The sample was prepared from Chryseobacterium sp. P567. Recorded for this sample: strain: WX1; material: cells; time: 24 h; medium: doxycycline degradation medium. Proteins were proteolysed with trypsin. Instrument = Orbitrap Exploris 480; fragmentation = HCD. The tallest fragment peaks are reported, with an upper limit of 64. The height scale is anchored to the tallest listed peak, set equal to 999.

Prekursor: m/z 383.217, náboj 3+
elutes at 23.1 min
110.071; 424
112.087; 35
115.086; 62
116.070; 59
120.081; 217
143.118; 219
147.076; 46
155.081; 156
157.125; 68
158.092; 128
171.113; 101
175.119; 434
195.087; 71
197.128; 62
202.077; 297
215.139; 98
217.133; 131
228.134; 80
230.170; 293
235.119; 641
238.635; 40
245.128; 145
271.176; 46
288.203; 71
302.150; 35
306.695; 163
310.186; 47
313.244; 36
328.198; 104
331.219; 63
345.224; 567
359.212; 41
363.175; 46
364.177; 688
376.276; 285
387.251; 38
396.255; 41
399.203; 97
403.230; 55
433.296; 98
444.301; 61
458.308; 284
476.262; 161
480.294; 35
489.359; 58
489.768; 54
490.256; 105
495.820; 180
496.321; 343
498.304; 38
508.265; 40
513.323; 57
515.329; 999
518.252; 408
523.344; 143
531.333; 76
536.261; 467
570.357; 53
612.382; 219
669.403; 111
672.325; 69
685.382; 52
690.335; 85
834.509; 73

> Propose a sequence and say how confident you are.
HPFPGPGLGIR
Est. probability: 0.99

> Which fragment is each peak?
m/z 110.071: immonium H
m/z 112.087: immonium R-NH3
m/z 120.081: immonium F
m/z 143.118: int(GL-CO)
m/z 155.081: int(PG)
m/z 158.092: y1-NH3
m/z 171.113: int(GL)
m/z 175.119: y1
m/z 217.133: int(PF-CO)
m/z 228.134: int(GLG)
m/z 235.119: b2
m/z 245.128: int(PF)
m/z 271.176: y2-NH3
m/z 288.203: y2
m/z 302.150: int(FPG)
m/z 306.695: y6 2+
m/z 328.198: y3-NH3
m/z 345.224: y3
m/z 364.177: b3-H2O
m/z 399.203: int(PFPG)
m/z 458.308: y4
m/z 498.304: y5-NH3
m/z 508.265: a5
m/z 515.329: y5
m/z 518.252: b5-H2O
m/z 536.261: b5
m/z 612.382: y6
m/z 669.403: y7
m/z 672.325: b7-H2O
m/z 690.335: b7

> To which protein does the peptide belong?
GMP synthase [glutamine-hydrolyzing] (guaA, A0A1Z3VYQ0, Chryseobacterium indologenes), residues 385 to 395; the same sequence is also encoded elsewhere (other genes: 1).